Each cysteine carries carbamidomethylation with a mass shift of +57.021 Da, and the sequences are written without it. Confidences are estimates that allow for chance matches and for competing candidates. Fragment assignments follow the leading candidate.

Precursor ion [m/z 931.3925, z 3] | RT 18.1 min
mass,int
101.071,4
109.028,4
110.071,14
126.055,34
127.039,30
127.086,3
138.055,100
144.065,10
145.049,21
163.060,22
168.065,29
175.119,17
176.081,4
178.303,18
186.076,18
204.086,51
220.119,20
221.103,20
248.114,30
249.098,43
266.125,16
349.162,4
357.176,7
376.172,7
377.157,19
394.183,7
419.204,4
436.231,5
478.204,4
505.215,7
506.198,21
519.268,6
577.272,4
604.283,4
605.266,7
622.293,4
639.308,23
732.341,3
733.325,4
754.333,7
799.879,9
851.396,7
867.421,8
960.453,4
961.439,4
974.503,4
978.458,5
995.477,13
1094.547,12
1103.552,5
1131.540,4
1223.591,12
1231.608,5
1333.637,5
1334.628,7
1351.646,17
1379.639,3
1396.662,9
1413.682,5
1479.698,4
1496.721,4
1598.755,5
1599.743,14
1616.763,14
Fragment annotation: 175.12 is y1; 436.23 is y3; 266.13 is b2; 394.18 is b3; 622.29 is b5; 978.46 is b8; 419.20 is y3-17; 1131.54 is y9-17; 248.11 is b2-18; 249.10 is b2-17; 376.17 is b3-18; 377.16 is b3-17; 505.22 is b4-18; 506.20 is b4-17; 604.28 is b5-18; 605.27 is b5-17; 732.34 is b6-18; 733.33 is b6-17; 960.45 is b8-18; 961.44 is b8-17; 101.07 is a1; 138.06 is HexNAc fragment; 144.07 is HexNAc fragment; 168.07 is HexNAc-2H2O; 186.08 is HexNAc-H2O; 204.09 is HexNAc; 1413.68 is Y0; 1616.76 is Y1; 357.18 is internal QEV; 110.07 is imm H
First choice: QHQEVQLDFN[+1378.4757]R (0.90)
Modified residues: an N-glycan of composition HexNAc2Hex6 on N10
Monoisotopic mass: 2791.1554 Da
Precursor error: +0.1 ppm
Matched intensity: 56%
Species: Scylla paramamosain
Precursor neutral mass: 2791.156 Da
Residues whose order the peaks leave open: Q1-H2, E4-V5, Q6-D8, F9-N10

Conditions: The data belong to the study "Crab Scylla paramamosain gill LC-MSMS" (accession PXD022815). The sample derives from Scylla paramamosain. Peptides were generated by digestion with trypsin. Which instrument and fragmentation? Orbitrap Fusion Lumos and HCD.